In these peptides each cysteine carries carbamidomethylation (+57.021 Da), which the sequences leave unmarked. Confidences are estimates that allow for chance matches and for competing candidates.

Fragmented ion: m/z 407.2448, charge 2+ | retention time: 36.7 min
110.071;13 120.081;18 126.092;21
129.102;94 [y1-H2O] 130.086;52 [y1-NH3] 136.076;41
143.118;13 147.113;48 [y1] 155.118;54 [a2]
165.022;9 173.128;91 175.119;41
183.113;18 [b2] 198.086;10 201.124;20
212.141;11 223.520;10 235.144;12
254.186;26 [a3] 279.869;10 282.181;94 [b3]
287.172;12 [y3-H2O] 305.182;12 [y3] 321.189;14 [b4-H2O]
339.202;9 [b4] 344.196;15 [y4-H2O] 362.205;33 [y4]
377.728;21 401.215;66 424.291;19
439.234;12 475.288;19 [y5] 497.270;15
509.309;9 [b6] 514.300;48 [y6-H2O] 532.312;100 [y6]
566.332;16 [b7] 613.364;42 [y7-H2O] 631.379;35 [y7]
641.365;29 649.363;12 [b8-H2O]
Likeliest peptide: S[Dehydrated]LVGLGGTK
P(correct): 85%
Alternative assignments: anything else 15%
PTMs: dehydration on S1; Molecular formula: C36H64N10O11; Theoretical neutral mass: 812.4756 Da; Error: -0.7 ppm; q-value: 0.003; Protein's organism: Homo sapiens; Residues the ladder does not order: S1-L2

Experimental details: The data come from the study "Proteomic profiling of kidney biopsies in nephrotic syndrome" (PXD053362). The biological material was derived from Homo sapiens. Conditions of this sample: material: laser-microdissected kidney biopsy tissue (FFPE); clinical group: idiopathic nephrotic syndrome. Protease: trypsin. Peptides were fragmented with HCD and the spectra were recorded on Orbitrap Exploris 480.